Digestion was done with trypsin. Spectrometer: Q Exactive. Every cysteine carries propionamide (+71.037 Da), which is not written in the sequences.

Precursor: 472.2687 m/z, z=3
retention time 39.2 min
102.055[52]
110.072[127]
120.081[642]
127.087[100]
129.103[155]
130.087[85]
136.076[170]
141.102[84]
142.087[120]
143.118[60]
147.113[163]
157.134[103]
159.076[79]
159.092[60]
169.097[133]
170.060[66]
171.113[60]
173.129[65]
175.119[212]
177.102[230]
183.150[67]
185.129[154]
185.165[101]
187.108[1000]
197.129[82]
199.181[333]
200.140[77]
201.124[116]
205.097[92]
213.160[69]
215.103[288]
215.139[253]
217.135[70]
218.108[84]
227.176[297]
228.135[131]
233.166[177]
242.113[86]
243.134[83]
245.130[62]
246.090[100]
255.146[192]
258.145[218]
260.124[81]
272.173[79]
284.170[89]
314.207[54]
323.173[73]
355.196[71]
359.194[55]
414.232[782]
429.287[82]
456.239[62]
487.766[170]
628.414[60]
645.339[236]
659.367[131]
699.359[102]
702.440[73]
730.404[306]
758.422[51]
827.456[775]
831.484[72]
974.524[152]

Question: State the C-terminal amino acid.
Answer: Lysine, written K.

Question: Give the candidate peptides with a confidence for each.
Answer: DVILFPAMRPQK, 99%

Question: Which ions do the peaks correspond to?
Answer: 120.081 -> Imm-F, 129.103 -> y1-H2O, 130.087 -> y1-NH3, 141.102 -> int PA-CO, 147.113 -> y1, 169.097 -> int PA, 185.165 -> int VI-CO, 187.108 -> a2, 199.181 -> int IL-CO, 213.160 -> int VI, 215.103 -> b2, 217.135 -> int FP-CO, 227.176 -> int IL, 245.130 -> int FP, 258.145 -> y2-NH3, 355.196 -> y3-NH3, 414.232 -> y7 2+, 456.239 -> int PAMR, 487.766 -> y8 2+, 659.367 -> y5, 730.404 -> y6, 827.456 -> y7, 974.524 -> y8